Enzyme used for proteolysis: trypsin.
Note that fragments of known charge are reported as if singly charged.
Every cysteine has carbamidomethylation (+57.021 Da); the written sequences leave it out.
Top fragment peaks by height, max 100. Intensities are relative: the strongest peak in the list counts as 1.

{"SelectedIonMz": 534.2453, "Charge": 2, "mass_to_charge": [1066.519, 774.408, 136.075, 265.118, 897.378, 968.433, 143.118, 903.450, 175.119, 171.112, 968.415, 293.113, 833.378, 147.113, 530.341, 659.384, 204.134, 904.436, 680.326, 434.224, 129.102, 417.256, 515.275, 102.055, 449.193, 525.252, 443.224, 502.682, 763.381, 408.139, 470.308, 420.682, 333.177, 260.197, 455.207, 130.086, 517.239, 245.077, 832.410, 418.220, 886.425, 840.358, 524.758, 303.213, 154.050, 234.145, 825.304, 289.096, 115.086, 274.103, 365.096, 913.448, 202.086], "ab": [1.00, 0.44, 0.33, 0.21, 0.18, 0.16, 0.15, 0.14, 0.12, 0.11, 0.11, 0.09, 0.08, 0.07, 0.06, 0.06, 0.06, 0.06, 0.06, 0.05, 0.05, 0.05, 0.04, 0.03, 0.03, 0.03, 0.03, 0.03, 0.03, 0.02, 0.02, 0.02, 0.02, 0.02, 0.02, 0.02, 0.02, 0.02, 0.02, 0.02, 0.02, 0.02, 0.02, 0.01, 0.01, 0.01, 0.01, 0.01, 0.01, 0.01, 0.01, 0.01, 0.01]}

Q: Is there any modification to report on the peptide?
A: Yes, modified as follows: oxidation on M5.

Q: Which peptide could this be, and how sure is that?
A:
1. VAGCM[Oxidation]VTEGK | 0.99

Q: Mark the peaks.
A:
ion	m/z
y(8)	897.378
a(2)	143.118
b(2)	171.112
y(9)	968.415
y(8)-64	833.378
y(1)	147.113
y(2)	204.134
y(6)	680.326
y(4)	434.224
y(1)-18	129.102
imm. E	102.055
y(8)^2+	449.193
y(7)^2+	420.682
y(3)	333.177
y(1)-17	130.086
y(7)	840.358
internal AGC	289.096
internal GCM[Oxidation]	365.096

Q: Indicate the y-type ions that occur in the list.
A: y1, y2, y3, y4, y6, y7, y8 and y9.

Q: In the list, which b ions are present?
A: b2.